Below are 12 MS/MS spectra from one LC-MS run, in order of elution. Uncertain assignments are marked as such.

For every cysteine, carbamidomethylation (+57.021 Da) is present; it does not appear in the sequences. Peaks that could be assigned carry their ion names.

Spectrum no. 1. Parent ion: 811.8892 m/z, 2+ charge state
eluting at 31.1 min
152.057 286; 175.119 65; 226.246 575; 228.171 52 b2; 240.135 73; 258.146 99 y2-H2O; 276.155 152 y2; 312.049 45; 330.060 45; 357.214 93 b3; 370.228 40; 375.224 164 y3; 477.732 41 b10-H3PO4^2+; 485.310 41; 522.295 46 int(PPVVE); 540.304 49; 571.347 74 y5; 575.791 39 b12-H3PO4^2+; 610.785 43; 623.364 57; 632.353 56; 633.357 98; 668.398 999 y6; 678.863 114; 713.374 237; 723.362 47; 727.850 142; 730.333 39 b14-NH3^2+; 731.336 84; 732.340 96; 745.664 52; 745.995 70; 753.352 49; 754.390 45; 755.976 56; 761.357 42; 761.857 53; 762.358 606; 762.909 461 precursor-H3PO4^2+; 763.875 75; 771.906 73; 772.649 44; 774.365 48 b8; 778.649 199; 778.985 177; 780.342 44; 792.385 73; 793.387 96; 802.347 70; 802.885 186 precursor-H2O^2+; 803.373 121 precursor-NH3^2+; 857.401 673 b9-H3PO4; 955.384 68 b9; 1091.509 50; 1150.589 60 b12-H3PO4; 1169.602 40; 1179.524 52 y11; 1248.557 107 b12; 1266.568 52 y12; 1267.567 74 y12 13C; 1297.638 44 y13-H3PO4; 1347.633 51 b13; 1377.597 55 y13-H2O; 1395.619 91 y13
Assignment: KVESGGSET[+79.9663]PPVVEK - highly likely, 95%
Molecular formula: C66H112N17O28P
Theoretical neutral mass: 1621.7600 Da
Backbone bonds with an ion: 8 of 14

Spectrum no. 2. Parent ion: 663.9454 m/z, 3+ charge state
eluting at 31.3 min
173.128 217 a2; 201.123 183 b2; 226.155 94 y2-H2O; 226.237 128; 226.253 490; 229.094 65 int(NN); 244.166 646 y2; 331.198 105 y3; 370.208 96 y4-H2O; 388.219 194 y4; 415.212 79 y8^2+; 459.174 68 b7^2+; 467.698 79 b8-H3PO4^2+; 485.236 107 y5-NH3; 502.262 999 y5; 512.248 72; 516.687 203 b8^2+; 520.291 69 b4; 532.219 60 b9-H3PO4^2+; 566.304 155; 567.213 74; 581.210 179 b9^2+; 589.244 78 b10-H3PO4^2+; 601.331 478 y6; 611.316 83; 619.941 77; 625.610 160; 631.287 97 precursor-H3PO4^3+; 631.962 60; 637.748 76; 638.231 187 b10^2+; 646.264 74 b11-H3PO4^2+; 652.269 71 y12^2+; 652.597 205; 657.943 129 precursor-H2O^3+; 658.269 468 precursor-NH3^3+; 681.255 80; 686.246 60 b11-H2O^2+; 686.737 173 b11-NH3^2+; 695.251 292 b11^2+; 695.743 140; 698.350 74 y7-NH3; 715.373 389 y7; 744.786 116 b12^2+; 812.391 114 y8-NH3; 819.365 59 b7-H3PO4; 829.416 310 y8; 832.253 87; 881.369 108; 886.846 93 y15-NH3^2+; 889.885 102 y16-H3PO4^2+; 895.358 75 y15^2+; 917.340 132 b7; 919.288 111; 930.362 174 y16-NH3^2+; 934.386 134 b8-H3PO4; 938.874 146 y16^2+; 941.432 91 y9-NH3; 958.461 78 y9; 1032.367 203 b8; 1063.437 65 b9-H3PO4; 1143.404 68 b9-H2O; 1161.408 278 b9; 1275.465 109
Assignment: LSYRS[+79.9663]DDDENNVNGSPK - almost certain, 99%
Molecular formula: C77H121N24O36P
Theoretical neutral mass: 1988.8113 Da
Backbone bonds with an ion: 13 of 16

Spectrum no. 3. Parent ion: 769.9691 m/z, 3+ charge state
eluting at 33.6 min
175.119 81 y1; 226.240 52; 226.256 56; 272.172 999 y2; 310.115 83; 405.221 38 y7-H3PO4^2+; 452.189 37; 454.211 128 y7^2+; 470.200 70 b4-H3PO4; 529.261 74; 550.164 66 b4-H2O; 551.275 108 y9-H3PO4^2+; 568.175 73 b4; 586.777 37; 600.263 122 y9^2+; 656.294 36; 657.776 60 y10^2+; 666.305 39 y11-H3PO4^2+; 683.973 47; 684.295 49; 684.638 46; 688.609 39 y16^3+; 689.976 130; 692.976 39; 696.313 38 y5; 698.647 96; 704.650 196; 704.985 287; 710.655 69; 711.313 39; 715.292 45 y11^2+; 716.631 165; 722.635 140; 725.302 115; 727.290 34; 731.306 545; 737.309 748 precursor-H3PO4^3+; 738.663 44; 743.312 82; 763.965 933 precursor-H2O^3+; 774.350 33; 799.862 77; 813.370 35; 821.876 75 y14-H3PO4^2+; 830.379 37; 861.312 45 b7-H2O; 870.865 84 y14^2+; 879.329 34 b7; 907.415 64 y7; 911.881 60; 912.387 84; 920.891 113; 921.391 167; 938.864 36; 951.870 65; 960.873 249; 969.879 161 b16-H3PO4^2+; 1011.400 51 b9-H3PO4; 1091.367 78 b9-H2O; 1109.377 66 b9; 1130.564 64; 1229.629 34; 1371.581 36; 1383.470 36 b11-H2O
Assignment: EDRS[+79.9663]PVDDDYEPNRTS[+79.9663]PR - highly likely, 90%
Molecular formula: C87H136N28O42P2
Theoretical neutral mass: 2306.8842 Da
Backbone bonds with an ion: 9 of 17

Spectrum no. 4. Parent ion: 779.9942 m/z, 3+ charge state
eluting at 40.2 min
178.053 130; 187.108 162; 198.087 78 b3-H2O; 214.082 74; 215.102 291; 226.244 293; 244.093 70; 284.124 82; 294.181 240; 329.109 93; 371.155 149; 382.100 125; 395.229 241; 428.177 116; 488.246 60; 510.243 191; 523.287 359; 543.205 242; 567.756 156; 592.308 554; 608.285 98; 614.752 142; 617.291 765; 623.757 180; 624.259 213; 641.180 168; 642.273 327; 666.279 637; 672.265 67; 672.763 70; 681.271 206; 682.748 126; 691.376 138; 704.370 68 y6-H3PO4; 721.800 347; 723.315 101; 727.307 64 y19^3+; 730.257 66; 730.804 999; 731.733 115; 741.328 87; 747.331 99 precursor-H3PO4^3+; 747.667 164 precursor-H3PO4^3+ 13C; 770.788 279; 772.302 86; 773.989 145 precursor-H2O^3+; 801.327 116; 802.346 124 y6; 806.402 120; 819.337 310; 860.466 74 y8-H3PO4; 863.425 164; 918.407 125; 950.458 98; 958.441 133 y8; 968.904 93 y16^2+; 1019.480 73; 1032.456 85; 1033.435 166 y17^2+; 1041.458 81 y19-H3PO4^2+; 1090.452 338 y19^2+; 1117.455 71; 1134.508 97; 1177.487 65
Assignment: GTGGEDENQNQSYGVSSS[+79.9663]WKK - about even, 40%; alternatively GTGGEDENQNQSYGVSS[+79.9663]SWKK - less likely, 25%; alternatively GTGGEDENQNQSYGVS[+79.9663]SSWKK - less likely, 25%

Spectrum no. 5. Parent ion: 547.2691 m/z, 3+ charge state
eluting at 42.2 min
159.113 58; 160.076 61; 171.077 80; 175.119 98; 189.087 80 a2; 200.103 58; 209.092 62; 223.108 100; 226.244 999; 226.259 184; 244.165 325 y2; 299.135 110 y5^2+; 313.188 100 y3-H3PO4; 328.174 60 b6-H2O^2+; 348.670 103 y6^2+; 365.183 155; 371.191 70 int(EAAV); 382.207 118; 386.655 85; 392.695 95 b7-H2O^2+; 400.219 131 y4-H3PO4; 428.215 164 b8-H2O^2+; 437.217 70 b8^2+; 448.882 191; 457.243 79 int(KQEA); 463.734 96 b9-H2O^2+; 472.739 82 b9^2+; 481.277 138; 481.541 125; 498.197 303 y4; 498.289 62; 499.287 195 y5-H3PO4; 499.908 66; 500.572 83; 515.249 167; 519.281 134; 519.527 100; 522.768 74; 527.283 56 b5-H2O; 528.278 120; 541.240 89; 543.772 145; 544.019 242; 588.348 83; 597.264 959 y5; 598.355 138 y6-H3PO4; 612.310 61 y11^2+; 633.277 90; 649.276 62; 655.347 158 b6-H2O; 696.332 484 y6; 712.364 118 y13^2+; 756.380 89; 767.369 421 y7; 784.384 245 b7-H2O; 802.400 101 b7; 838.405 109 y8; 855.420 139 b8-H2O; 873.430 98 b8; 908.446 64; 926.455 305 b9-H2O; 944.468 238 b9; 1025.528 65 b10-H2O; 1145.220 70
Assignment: ESSLKQEAAVVSS[+79.9663]PK - highly likely, 95%
Molecular formula: C66H115N18O28P
Theoretical neutral mass: 1638.7866 Da
Backbone bonds with an ion: 8 of 14

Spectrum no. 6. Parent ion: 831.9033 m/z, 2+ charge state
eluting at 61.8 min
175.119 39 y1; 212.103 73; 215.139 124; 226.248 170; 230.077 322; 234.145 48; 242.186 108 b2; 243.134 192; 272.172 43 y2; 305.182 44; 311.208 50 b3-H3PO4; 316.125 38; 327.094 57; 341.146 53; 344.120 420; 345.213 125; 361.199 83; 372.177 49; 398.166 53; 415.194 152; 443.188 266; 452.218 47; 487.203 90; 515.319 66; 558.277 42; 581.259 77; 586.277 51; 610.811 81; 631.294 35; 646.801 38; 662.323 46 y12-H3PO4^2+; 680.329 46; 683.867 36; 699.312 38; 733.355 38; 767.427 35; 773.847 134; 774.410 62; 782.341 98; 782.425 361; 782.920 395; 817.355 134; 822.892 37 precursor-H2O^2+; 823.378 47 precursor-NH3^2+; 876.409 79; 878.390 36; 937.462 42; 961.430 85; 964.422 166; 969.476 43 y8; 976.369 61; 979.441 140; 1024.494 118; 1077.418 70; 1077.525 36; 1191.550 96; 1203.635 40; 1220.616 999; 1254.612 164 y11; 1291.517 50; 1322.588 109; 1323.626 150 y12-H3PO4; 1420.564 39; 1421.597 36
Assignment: LKS[+79.9663]PSTSFYNSVPR - highly likely, 90%
Molecular formula: C71H112N19O25P
Theoretical neutral mass: 1661.7814 Da
Backbone bonds with an ion: 5 of 13
Probable co-eluting peptide: NPEMNLFGENNNNR (2+, m/z 831.87): 212.103 [b2], 341.146 [b3], 631.294 [y5], 699.312 [b6], 817.355 [y7], 964.422 [y8], 1191.550 [y10], 1322.588 [y11]

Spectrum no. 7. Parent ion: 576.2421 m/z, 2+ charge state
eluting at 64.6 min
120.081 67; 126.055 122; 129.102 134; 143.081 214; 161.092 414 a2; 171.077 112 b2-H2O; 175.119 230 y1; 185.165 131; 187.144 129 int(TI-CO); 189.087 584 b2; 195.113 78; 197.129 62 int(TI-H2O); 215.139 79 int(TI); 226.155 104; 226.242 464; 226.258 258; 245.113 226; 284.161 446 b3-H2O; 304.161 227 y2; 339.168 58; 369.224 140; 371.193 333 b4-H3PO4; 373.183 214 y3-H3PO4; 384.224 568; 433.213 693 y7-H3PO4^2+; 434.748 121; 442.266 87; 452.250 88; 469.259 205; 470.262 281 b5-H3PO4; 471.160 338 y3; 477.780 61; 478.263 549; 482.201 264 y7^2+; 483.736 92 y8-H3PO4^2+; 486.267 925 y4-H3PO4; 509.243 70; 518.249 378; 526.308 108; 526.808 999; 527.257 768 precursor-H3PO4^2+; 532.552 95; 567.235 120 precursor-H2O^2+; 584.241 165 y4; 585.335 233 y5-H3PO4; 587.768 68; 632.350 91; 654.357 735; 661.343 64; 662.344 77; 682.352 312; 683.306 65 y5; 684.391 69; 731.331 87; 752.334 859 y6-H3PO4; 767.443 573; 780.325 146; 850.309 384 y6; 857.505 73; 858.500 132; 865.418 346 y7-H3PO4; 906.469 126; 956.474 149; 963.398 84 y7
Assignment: STIS[+79.9663]VLS[+79.9663]ER - almost certain, 99%
Molecular formula: C41H76N12O22P2
Theoretical neutral mass: 1150.4672 Da
Backbone bonds with an ion: 7 of 8

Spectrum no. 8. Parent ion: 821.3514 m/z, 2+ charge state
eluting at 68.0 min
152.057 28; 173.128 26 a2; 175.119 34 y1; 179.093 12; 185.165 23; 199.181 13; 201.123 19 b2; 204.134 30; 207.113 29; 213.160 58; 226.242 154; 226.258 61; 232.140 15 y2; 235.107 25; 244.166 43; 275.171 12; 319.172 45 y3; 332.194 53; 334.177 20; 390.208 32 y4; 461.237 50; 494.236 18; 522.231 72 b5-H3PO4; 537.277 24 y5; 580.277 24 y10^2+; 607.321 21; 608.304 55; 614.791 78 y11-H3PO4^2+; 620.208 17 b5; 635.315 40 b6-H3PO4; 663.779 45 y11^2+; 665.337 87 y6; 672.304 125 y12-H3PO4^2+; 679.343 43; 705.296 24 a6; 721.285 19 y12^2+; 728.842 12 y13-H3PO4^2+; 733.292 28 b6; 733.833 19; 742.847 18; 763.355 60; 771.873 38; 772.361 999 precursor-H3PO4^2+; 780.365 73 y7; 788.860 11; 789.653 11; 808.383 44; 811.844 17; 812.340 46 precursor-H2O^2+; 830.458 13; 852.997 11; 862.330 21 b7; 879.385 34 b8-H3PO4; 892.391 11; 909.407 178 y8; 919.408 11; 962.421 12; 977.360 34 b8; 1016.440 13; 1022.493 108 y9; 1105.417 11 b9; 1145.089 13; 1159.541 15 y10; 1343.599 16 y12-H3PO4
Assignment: SLDS[+79.9663]HIEDQFASGR - almost certain, 99%
Molecular formula: C65H101N20O28P
Theoretical neutral mass: 1640.6832 Da
Backbone bonds with an ion: 12 of 13

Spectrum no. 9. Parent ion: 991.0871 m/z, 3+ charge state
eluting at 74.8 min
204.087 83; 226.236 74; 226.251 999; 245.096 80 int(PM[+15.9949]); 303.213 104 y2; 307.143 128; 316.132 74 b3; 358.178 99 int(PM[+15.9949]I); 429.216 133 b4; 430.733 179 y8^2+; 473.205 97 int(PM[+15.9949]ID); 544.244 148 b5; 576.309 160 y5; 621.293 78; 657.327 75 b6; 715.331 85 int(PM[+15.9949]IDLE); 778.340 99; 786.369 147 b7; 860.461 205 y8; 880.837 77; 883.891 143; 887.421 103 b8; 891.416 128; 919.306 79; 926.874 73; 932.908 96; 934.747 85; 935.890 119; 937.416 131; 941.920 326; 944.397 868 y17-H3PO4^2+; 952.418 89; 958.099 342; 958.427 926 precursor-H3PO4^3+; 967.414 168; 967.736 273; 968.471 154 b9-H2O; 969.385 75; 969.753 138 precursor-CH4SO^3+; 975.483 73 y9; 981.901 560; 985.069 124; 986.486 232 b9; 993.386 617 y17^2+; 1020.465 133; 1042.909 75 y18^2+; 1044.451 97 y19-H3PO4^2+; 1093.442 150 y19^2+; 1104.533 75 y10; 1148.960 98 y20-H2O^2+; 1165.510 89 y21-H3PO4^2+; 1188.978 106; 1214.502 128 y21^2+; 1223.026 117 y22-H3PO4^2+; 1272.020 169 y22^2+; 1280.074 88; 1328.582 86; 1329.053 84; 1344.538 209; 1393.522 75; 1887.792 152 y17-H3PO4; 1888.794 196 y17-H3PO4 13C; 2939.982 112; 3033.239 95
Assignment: APM[+15.9949]IDLETVPES[+79.9663]DDEEEDGNISGEKR - highly likely, 90%
Molecular formula: C117H188N31O55PS
Theoretical neutral mass: 2970.2325 Da
Backbone bonds with an ion: 12 of 25

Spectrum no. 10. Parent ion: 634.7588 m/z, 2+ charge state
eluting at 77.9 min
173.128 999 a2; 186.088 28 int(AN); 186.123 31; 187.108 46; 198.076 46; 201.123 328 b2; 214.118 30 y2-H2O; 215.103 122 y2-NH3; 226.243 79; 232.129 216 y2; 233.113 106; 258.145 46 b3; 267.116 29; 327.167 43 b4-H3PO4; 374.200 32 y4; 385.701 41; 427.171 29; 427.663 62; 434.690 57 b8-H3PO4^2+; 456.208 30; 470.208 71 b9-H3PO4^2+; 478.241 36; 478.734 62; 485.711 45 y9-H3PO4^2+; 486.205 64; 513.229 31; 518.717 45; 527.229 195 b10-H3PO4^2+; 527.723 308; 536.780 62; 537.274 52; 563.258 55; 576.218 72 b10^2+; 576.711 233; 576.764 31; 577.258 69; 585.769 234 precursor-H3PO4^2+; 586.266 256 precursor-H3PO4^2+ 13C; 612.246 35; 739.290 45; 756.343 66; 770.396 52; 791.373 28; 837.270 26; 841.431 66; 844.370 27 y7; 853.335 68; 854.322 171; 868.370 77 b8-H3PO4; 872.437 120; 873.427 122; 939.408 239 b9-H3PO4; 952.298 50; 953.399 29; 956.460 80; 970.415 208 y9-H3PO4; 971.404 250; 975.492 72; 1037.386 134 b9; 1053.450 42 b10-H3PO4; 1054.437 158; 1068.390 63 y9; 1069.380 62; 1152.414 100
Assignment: SLGS[+79.9663]FRS[+79.9663]AANV - almost certain, 99%
Molecular formula: C47H79N15O22P2
Theoretical neutral mass: 1267.4999 Da
Backbone bonds with an ion: 6 of 10

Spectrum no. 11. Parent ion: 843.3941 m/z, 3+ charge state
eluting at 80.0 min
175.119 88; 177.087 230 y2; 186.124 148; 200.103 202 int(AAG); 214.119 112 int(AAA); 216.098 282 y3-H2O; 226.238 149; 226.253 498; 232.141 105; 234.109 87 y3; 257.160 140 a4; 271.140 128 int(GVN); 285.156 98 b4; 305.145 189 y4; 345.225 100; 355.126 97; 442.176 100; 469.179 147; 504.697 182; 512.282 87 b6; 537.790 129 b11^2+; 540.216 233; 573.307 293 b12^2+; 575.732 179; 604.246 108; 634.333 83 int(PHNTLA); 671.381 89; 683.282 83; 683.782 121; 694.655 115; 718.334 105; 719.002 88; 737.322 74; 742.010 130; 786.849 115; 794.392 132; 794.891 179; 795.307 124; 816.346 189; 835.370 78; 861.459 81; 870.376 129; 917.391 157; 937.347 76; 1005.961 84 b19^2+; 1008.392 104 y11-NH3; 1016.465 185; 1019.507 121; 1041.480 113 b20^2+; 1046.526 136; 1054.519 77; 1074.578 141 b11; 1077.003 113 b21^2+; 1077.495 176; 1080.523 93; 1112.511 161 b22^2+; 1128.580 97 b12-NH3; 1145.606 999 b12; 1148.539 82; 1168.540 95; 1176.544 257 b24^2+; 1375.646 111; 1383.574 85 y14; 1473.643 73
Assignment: GAGVNLPHNTLAPCTT[+79.9663]PTQAAAAGAS - more likely than not, 65%; alternatively GAGVNLPHNTLAPCT[+79.9663]TPTQAAAAGAS - less likely, 15%; alternatively GAGVNLPHNTLAPCTTPT[+79.9663]QAAAAGAS - less likely, 10%
Probable co-eluting peptide: VIVMEVVTPDEADNR (2+, m/z 843.92): 175.119 [y1], 671.381 [b6], 816.346 [y7], 917.391 [y8], 1016.465 [y9]

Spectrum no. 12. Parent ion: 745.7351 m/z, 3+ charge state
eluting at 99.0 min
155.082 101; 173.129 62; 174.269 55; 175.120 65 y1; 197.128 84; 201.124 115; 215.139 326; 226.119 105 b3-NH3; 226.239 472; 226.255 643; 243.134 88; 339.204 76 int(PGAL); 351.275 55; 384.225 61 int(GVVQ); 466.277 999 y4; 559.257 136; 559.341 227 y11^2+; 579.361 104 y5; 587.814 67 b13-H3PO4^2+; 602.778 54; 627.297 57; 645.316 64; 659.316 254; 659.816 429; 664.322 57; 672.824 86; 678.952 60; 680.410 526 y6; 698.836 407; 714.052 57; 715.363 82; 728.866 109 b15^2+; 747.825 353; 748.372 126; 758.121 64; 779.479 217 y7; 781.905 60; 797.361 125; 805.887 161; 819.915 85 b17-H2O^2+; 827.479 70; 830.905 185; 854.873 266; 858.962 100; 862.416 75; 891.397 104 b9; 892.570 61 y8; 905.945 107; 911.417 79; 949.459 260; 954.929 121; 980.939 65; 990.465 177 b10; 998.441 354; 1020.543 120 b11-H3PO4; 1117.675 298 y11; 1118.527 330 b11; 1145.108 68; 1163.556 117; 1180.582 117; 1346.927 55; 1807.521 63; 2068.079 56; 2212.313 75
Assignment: GKGS[+79.9663]PVEGVVQPGALVTLPPPR - highly likely, 90%
Molecular formula: C97H164N27O31P
Theoretical neutral mass: 2234.1824 Da
Backbone bonds with an ion: 9 of 21

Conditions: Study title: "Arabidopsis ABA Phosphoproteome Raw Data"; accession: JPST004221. Species: Arabidopsis thaliana. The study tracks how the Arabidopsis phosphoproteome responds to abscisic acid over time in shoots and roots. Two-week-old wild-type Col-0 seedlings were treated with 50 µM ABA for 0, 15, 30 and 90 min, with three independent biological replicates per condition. Experimental condition: strain: Col-0; genotype: wild type; material: root; treatment: abscisic acid (ABA); dose: 50 µM; time: 0 min; extract: phosphopeptide enrichment (HAMMOC). Cleaved with trypsin. Which instrument and fragmentation? Q Exactive and HCD.